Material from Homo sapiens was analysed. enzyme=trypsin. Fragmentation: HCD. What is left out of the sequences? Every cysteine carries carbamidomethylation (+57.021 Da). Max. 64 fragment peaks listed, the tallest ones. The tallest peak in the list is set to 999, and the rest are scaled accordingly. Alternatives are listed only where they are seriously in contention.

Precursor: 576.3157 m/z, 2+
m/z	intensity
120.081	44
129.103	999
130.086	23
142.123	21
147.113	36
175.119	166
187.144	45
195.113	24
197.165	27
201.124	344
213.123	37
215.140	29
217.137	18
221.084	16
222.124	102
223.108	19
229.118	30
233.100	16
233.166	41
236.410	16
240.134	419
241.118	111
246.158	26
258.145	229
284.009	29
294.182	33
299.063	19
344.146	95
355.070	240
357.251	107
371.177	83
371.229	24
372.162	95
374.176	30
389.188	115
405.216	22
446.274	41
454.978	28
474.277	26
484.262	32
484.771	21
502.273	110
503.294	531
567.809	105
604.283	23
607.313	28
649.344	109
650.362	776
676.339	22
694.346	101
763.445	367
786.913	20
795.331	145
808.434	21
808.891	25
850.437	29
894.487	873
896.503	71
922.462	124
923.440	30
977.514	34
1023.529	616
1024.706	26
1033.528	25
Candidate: KEMLFGSLAR (99%)
Elemental formula: C51H86N14O14S
Share of listed intensity explained: 66%
Backbone bonds with an ion: 8 of 9
Protein's organism: Homo sapiens
Observed mass: 1150.617 Da
Order not fixed by the main ion series: S7-L8
Labelled peaks:
F immonium 120.08
y1 175.12
internal SL 201.12
b2-H2O 240.13
b2-NH3 241.12
y2 246.16
b2 258.15
b3-H2O 371.18
b3-NH3 372.16
internal EML 374.18
b3 389.19
internal LFGS 405.22
y4 446.27
a4 474.28
b4-H2O 484.26
b4 502.27
y5 503.29
parent-NH3++ 567.81
b5 649.34
y6 650.36
y7 763.45
y8 894.49
b9 977.51
y9 1023.53